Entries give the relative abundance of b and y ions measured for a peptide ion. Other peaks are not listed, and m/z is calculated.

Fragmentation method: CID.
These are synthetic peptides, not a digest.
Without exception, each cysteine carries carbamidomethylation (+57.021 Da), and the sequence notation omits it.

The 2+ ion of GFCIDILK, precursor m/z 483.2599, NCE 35
147.1128 | 0.030 y1
205.0972 | 0.210 b2
244.6576 | 0.010 y4^2
260.1969 | 0.040 y2
365.1278 | 0.290 b3
373.2809 | 0.050 y3
381.2149 | 0.570 y6^2
454.7491 | 0.240 y7^2
488.3079 | 0.030 y4
593.2388 | 0.030 b5
601.3920 | 0.450 y5
706.3229 | 0.060 b6
761.4226 | 1.000 y6
819.4069 | 0.120 b7

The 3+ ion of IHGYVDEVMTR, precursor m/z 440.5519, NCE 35
175.1190 | 0.010 y1
204.1072 | 0.030 y3^2
253.6414 | 0.110 y4^2
276.1666 | 0.130 y2
285.6554 | 0.070 b5^2
318.1627 | 0.040 y5^2
343.1689 | 0.090 b6^2
375.6762 | 0.050 y6^2
407.2071 | 1.000 y3
425.2104 | 0.100 y7^2
457.2243 | 0.700 b8^2
506.2755 | 0.150 y4
522.7446 | 0.110 b9^2
570.3035 | 0.080 b5
573.2684 | 0.030 b10^2
603.7822 | 0.180 y10^2
635.3181 | 0.040 y5
685.3304 | 0.050 b6
750.3451 | 0.010 y6
814.3730 | 0.240 b7
913.4414 | 0.040 b8

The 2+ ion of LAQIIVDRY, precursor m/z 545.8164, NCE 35
182.0812 | 0.180 y1
185.1284 | 0.060 b2
313.1870 | 0.420 b3
333.1845 | 0.030 y5^2
338.1823 | 0.190 y2
389.7265 | 0.050 y6^2
426.2711 | 0.460 b4
453.2092 | 0.460 y3
453.7558 | 0.670 y7^2
455.2794 | 0.780 b8^2
489.2744 | 0.150 y8^2
539.3552 | 0.040 b5
552.2776 | 0.840 y4
638.4236 | 0.310 b6
665.3617 | 1.000 y5
753.4505 | 0.080 b7
778.4457 | 0.550 y6
906.5043 | 0.140 y7
909.5516 | 0.490 b8
977.5414 | 0.030 y8

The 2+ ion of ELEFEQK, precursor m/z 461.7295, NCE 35
147.1128 | 0.080 y1
243.1339 | 0.040 b2
275.1714 | 0.230 y2
276.1448 | 0.030 y4^2
340.6661 | 0.220 y5^2
372.1765 | 0.030 b3
404.2140 | 0.680 y3
551.2824 | 1.000 y4
648.2875 | 0.020 b5
680.3250 | 0.270 y5
776.3461 | 0.020 b6
793.4091 | 0.010 y6

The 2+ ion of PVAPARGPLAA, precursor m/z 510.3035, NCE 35
161.0921 | 0.030 y2
197.1284 | 0.430 b2
268.1656 | 0.540 b3
292.6794 | 0.010 y6^2
296.6819 | 0.020 b6^2
325.1927 | 0.020 b7^2
365.2183 | 0.010 b4
371.2289 | 0.030 y4
376.7243 | 0.050 y8^2
412.2429 | 0.330 y9^2
428.2504 | 0.040 y5
430.2610 | 0.200 b9^2
436.2554 | 0.060 b5
461.7771 | 0.010 y10^2
465.7796 | 0.840 b10^2
584.3515 | 0.040 y6
592.3566 | 0.070 b6
655.3886 | 0.070 y7
752.4413 | 1.000 y8
823.4785 | 0.920 y9
859.5148 | 0.040 b9
922.5469 | 0.050 y10

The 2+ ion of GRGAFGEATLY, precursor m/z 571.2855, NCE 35
182.0812 | 0.081 y1
295.1652 | 0.162 y2
342.1884 | 0.014 b4
396.2129 | 0.027 y3
424.2065 | 0.149 b9^2
467.2500 | 0.378 y4
480.7485 | 1.000 b10^2
489.2568 | 0.041 b5
653.3141 | 0.014 y6
675.3209 | 0.095 b7
746.3580 | 0.108 b8
800.3825 | 0.014 y7
847.4057 | 0.365 b9
871.4196 | 0.027 y8
960.4897 | 0.324 b10

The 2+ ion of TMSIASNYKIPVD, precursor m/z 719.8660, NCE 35
233.0954 | 0.010 b2
330.1660 | 0.370 y3
433.2115 | 0.010 b4
443.2500 | 0.050 y4
468.2453 | 0.020 y8^2
504.2487 | 0.030 b5
555.2866 | 0.030 b10^2
560.3058 | 0.010 y10^2
571.3450 | 0.080 y5
591.2807 | 0.020 b6
603.8219 | 0.120 y11^2
653.3472 | 0.130 b12^2
669.3421 | 0.010 y12^2
705.3236 | 0.020 b7
734.4083 | 0.050 y6
848.4512 | 0.050 y7
868.3869 | 0.030 b8
935.4833 | 0.110 y8
996.4819 | 0.060 b9
1006.5204 | 0.110 y9
1109.5659 | 1.000 b10
1119.6045 | 0.020 y10
1206.6188 | 0.030 b11

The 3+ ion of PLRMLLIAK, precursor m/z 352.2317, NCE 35
147.1128 | 0.180 y1
166.1206 | 0.030 y3^2
184.1263 | 0.060 b3^2
211.1441 | 0.070 b2
218.1499 | 0.190 y2
222.6627 | 0.050 y4^2
249.6465 | 0.100 b4^2
279.2047 | 0.010 y5^2
306.1885 | 0.330 b5^2
331.2340 | 0.390 y3
362.7306 | 0.230 b6^2
367.2452 | 0.070 b3
419.2726 | 0.190 b7^2
422.7755 | 0.290 y7^2
444.3181 | 0.310 y4
454.7911 | 0.080 b8^2
479.3175 | 1.000 y8^2
498.2857 | 0.050 b4
557.4021 | 0.050 y5
611.3698 | 0.180 b5
724.4539 | 0.280 b6
837.5379 | 0.020 b7

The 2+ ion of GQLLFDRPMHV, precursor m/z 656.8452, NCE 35
186.0873 | 0.023 b2
255.1452 | 0.046 y2
299.1714 | 0.207 b3
320.1734 | 0.011 y5^2
412.2554 | 0.092 b4
415.7296 | 0.161 b7^2
451.2211 | 0.046 y7^2
464.2560 | 0.034 b8^2
483.2384 | 0.161 y4
507.7631 | 0.126 y8^2
529.7762 | 0.011 b9^2
559.3239 | 0.057 b5
564.3051 | 0.276 y9^2
598.3057 | 1.000 b10^2
628.3344 | 0.138 y10^2
639.3395 | 0.988 y5
674.3508 | 0.057 b6
754.3665 | 0.172 y6
830.4519 | 0.149 b7
901.4349 | 0.345 y7
927.5047 | 0.011 b8
1014.5189 | 0.149 y8
1058.5452 | 0.115 b9
1127.6030 | 0.069 y9

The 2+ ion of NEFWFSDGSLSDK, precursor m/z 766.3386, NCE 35
244.0928 | 0.120 b2
262.1397 | 0.030 y2
349.1718 | 0.100 y3
391.1612 | 0.620 b3
462.2558 | 0.060 y4
549.2878 | 0.120 y5
577.2405 | 0.360 b4
606.3093 | 0.130 y6
644.7958 | 0.140 y11^2
709.3171 | 0.030 y12^2
721.3363 | 0.190 y7
724.3090 | 0.270 b5
808.3683 | 0.650 y8
811.3409 | 0.090 b6
926.3679 | 0.080 b7
955.4367 | 1.000 y9
983.3893 | 0.040 b8
1070.4214 | 0.020 b9
1141.5160 | 0.800 y10
1183.5055 | 0.050 b10
1270.5375 | 0.060 b11
1288.5845 | 0.540 y11
1385.5645 | 0.030 b12

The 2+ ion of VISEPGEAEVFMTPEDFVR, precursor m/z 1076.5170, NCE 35
421.2558 | 0.040 y3
429.2344 | 0.020 b4
536.2827 | 0.030 y4
583.3086 | 0.050 b6
665.3253 | 0.010 y5
712.3512 | 0.050 b7
762.3781 | 0.830 y6
783.3883 | 0.060 b8
785.3663 | 0.010 y13^2
862.4034 | 1.000 y15^2
863.4258 | 0.770 y7
912.4309 | 0.080 b9
926.9247 | 0.100 y16^2
970.4407 | 0.140 y17^2
994.4662 | 0.360 y8
1011.4993 | 0.220 b10
1026.9828 | 0.040 y18^2
1141.5347 | 0.650 y9
1158.5677 | 0.110 b11
1240.6030 | 0.190 y10
1289.6083 | 0.120 b12
1369.6456 | 0.140 y11
1390.6559 | 0.140 b13
1440.6827 | 0.130 y12
1569.7253 | 0.010 y13
1626.7468 | 0.020 y14
1723.7996 | 0.180 y15
1939.8743 | 0.010 y17
1977.9150 | 0.020 b18